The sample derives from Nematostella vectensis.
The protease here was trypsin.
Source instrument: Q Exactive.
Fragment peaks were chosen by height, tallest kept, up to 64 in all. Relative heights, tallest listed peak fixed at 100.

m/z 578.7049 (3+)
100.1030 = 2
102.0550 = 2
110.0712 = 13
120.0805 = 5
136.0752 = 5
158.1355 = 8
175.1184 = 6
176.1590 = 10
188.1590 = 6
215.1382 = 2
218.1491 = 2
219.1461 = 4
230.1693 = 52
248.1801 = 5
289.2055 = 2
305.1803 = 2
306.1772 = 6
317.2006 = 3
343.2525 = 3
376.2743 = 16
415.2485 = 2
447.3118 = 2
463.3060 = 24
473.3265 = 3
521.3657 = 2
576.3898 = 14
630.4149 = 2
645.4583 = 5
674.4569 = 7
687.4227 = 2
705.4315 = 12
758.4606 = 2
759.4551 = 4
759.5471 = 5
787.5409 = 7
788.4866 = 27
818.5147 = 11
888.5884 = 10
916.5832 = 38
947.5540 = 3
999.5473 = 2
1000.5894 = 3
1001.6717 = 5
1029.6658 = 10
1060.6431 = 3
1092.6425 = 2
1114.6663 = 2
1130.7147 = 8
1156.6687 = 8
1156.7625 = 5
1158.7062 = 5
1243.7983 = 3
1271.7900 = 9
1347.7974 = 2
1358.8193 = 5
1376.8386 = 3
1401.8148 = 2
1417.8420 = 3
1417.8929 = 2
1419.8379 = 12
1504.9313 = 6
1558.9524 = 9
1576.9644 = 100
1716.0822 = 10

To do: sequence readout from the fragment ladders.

Since the precursor at m/z 578.7049 has charge 3+, its neutral mass is 1733.093 Da.

y series (read from the C-terminus; start 19.018, water plus a proton):
y1 376.2743: +357.2565 = K(+229.16)
y2 463.3060: +87.0317 = S
y3 576.3898: +113.0838 = L/I
y4 705.4315: +129.0417 = E
y5 818.5147: +113.0832 = L/I
y6 947.5540: +129.0393 = E
y7 1060.6431: +113.0891 = L/I
y8 1417.8929: +357.2498 = K(+229.16)
Mass difference, last y ion to MH+: 316.21 = S with the terminal +229.16

b ions read from the N-terminal end; the starting point is a proton (1.007):
b1 317.2006: +316.1933 = S with the terminal +229.16
b2 674.4569: +357.2563 = K(+229.16)
b3 787.5409: +113.0840 = L/I
b4 916.5832: +129.0423 = E
b5 1029.6658: +113.0826 = L/I
b6 1158.7062: +129.0404 = E
b7 1271.7900: +113.0838 = L/I
b8 1358.8193: +87.0293 = S
Last b -> MH+ - H2O (whole peptide): 357.27 = K(+229.16)

Match: [TMT6plex]-SK[TMT6plex]LELEISK[TMT6plex], calculated mass 1733.091 Da. Note that the steps do not separate L from I.

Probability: 99%
Annotation: Imm-E 102.0550; whole tag 230.1693; a1 289.2055; b1 317.2006; y1 376.2743; y2 463.3060; y3 576.3898; b2 674.4569; y4-H2O 687.4227; y4 705.4315; a3 759.5471; b3 787.5409; y5 818.5147; a4 888.5884; b4 916.5832; y6 947.5540; a5 1001.6717; b5 1029.6658; y7 1060.6431; a6 1130.7147; b6 1158.7062; a7 1243.7983; b7 1271.7900; b8 1358.8193; y8 1417.8929